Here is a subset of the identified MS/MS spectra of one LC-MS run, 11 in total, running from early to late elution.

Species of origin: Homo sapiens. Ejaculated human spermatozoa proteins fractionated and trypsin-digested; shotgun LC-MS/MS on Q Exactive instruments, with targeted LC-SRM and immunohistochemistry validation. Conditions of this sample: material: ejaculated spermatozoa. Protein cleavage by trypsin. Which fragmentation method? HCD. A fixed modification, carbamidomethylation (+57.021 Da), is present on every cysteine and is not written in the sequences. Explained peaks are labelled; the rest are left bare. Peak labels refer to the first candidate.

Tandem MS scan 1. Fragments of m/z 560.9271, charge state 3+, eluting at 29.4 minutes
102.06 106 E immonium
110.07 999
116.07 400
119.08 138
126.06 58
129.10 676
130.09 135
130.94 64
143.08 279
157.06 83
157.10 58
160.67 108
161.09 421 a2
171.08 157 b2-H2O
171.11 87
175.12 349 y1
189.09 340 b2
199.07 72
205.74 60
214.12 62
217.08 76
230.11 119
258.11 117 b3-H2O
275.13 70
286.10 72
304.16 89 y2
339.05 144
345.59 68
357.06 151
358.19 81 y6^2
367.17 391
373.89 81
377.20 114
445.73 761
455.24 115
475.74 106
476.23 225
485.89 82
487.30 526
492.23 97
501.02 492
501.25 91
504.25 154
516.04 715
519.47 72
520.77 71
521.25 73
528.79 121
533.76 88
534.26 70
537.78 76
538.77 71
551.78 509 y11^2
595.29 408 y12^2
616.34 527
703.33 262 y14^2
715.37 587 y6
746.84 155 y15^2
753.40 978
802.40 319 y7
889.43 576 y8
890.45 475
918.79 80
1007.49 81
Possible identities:
- STSSESGGVSSPGKEER, 0.99

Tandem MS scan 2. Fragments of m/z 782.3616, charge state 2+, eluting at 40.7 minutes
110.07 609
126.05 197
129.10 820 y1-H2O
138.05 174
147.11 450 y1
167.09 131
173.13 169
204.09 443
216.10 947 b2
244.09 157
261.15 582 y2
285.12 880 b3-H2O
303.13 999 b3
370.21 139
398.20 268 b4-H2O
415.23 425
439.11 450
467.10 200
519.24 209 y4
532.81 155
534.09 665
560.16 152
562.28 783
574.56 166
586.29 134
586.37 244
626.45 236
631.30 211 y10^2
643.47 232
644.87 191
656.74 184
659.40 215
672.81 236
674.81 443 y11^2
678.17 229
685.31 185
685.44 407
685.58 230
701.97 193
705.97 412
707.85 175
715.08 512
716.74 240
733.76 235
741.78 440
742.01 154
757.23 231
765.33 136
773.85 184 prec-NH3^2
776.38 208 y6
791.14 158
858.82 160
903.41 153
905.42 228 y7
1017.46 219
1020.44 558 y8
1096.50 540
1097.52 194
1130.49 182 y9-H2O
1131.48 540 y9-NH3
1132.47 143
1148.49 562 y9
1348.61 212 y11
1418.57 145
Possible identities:
- TNSLQN[+0.9840]EEKEENK, 0.99

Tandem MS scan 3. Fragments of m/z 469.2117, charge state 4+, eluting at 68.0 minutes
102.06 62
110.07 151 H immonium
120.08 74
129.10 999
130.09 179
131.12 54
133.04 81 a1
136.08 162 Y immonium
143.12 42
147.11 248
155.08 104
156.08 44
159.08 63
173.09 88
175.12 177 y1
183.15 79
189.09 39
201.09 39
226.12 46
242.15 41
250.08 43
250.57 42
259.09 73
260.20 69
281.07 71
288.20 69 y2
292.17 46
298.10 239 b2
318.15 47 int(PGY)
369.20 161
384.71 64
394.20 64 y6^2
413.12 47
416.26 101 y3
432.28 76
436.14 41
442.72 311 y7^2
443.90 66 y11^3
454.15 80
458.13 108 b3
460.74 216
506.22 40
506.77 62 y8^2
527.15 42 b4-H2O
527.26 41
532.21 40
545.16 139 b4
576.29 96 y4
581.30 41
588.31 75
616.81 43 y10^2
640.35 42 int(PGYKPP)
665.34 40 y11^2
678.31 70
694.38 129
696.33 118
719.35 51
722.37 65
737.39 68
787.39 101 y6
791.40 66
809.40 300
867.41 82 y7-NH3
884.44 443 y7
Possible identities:
- CHCSPGYKPPNCQIR, 0.99

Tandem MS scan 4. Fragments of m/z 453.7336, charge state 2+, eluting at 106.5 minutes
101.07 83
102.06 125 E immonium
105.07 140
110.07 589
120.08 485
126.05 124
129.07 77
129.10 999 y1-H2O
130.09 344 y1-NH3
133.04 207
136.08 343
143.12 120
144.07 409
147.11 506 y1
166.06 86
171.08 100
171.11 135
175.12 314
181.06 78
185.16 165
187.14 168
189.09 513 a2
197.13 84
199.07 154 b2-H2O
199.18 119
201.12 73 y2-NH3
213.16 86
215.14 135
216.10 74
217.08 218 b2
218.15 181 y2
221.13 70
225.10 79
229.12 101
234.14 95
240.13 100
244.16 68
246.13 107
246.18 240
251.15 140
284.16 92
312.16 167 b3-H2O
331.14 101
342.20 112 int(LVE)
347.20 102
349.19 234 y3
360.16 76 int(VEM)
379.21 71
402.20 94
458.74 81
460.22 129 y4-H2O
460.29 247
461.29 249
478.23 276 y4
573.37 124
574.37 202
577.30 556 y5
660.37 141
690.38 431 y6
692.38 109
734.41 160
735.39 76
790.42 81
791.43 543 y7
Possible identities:
- DTLVEMAK, 0.99

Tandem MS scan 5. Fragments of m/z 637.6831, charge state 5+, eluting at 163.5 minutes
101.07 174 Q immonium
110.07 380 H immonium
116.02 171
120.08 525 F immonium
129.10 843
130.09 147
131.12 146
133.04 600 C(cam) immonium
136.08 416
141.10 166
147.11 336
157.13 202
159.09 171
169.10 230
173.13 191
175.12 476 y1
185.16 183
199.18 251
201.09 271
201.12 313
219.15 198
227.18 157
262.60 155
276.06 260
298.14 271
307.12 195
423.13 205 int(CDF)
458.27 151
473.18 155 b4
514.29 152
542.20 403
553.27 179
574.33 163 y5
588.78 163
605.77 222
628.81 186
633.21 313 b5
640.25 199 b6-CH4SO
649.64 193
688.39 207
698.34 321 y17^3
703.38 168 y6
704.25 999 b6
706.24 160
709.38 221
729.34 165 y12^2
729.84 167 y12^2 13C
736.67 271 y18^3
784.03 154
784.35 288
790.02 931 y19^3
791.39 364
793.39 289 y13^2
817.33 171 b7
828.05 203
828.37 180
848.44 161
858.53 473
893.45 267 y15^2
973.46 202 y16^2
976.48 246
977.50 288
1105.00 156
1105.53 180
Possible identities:
- HM[+15.9949]STCALCDFCSLKLEQCHSEASLQR, 0.99

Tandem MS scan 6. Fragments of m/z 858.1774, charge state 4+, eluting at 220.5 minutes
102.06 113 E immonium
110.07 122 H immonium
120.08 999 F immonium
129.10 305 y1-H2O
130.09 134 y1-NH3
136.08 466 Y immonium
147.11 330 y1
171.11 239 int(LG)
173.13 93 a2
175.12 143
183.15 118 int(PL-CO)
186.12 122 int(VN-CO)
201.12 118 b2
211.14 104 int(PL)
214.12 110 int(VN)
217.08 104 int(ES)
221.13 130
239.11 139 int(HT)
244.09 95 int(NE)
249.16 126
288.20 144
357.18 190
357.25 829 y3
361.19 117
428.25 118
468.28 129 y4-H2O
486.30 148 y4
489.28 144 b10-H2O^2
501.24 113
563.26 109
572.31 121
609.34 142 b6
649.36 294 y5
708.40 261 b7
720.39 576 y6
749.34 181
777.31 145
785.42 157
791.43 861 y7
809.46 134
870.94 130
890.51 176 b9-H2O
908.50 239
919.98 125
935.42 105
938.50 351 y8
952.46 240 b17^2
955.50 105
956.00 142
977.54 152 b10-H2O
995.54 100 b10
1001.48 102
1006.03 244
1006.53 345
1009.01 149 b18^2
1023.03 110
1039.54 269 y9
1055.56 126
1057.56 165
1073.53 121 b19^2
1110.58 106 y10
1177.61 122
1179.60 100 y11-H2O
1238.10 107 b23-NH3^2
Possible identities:
- SLGHTLVTVSVNECDKYLESSATFAAYEPLK, 0.99

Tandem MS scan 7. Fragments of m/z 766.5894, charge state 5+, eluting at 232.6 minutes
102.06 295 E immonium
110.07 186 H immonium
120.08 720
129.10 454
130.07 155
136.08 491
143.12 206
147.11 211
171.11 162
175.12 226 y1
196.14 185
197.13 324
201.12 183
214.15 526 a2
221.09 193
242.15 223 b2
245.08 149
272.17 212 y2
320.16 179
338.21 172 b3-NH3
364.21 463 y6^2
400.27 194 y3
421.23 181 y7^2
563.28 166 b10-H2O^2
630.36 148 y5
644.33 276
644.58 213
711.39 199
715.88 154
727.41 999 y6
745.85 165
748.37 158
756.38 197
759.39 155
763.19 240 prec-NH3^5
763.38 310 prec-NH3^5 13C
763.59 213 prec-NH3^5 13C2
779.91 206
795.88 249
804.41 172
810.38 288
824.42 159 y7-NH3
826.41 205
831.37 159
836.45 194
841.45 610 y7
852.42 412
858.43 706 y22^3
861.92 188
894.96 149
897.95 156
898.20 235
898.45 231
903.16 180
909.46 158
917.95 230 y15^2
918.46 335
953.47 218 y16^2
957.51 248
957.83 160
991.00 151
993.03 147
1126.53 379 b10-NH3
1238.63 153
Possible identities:
- QILASKEEEDLPSIEQLAHQIEDEEINPTEKPR, 0.90

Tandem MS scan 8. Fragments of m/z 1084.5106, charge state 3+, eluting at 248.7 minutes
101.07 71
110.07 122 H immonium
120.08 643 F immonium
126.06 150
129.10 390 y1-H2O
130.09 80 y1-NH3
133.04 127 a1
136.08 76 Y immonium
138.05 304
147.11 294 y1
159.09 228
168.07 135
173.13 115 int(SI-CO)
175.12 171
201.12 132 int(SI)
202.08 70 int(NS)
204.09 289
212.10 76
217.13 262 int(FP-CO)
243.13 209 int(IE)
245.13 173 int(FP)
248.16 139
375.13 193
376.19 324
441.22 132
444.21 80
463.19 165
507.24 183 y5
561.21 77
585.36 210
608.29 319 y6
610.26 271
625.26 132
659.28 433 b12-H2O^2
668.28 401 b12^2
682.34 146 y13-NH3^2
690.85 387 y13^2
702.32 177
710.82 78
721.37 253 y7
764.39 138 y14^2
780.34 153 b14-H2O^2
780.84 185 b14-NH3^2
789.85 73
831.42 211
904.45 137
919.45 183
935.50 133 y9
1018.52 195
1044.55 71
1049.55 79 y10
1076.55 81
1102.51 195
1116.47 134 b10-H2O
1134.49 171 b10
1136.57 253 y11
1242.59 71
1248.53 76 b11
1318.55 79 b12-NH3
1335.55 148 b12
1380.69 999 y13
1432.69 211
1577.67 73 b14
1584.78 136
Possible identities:
- CTLYGHTDSVNSIEFFPFSNTLLTSSADK, 0.90

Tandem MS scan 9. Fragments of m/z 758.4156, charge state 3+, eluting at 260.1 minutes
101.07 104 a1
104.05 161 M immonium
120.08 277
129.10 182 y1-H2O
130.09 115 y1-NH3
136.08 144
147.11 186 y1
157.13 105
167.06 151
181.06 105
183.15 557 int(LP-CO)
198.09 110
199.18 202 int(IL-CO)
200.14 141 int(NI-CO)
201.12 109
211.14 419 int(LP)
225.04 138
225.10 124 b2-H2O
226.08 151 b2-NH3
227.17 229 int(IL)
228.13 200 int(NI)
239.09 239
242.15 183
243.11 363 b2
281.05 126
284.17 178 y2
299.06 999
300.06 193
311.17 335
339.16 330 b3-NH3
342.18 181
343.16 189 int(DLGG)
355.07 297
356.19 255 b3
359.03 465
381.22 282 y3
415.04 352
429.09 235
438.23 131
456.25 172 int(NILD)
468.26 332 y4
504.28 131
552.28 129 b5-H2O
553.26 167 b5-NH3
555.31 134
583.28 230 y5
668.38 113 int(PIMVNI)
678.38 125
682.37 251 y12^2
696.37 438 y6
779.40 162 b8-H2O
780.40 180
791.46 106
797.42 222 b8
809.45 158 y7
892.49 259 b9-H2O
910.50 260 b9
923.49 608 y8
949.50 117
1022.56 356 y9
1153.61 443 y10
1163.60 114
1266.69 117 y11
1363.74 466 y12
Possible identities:
- QNIVDLGGLPIMVNILDSPHK, 0.99

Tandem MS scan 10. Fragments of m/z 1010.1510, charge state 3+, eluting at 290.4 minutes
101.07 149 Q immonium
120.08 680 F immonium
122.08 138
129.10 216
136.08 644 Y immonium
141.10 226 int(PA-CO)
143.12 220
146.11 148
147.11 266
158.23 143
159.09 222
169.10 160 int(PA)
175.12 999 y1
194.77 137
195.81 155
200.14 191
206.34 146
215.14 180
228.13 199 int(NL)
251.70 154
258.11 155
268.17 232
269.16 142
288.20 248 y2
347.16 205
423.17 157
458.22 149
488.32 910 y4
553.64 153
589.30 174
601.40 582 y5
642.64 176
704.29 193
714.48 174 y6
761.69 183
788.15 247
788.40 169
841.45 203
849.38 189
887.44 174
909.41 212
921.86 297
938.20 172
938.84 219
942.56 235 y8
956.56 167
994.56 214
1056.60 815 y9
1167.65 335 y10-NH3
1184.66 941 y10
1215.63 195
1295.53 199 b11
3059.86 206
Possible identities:
- GCSYFYSYPAVCEFLQNNNLLSIIR, 0.90

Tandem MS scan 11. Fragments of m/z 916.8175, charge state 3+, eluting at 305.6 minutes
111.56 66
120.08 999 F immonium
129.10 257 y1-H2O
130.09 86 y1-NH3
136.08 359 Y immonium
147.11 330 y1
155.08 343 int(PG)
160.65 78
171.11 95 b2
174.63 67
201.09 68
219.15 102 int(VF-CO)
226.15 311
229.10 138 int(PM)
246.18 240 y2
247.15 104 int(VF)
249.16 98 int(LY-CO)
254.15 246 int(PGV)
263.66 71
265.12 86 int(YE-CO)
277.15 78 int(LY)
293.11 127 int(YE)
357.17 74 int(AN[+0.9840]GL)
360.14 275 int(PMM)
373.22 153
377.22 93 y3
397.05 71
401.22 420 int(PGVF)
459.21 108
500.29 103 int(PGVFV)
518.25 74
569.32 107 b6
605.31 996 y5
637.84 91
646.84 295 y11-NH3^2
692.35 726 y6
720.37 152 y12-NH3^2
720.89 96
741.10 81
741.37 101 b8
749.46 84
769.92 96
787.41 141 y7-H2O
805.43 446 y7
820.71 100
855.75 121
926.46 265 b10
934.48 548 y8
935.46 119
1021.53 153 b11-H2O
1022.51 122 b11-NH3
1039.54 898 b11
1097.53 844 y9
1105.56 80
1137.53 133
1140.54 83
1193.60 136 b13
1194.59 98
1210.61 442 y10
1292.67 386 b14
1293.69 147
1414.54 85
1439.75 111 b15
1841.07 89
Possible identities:
- VAN[+0.9840]GLLGDQGLPGVFVLYELSPMMVK, 0.99